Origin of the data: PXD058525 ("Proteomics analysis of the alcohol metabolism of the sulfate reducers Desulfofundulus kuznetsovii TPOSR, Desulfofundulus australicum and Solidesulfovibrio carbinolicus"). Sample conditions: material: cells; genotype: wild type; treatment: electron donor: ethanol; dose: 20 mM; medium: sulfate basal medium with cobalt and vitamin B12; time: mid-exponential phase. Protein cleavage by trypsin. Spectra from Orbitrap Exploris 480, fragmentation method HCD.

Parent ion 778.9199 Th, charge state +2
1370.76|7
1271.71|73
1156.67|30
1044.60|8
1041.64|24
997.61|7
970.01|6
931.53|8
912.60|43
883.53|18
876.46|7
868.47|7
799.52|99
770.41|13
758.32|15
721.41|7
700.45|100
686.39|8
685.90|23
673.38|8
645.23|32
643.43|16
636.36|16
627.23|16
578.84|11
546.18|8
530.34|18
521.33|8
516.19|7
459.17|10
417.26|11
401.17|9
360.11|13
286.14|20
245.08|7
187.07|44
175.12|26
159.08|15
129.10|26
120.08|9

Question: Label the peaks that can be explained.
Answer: 700.45 = y6; 799.52 = y7; 1271.71 = y11; 187.07 = b2; 912.60 = y8; 645.23 = b6; 1156.67 = y10; 175.12 = y1; 1041.64 = y9; 685.90 = y12^2; 286.14 = b3; 530.34 = y4; 636.36 = y11^2; 627.23 = b6-H2O; 643.43 = y5; 159.08 = a2; 758.32 = b7; 360.11 = int(DDE); 770.41 = p-NH3^2; 578.84 = y10^2; 417.26 = y3; 459.17 = int(VDDE); 401.17 = b4; 521.33 = y9^2; 516.19 = b5; 1370.76 = y12; 245.08 = int(DE); 721.41 = y13^2

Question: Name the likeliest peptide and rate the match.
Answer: DAVDDEIVGLLNKR, 99%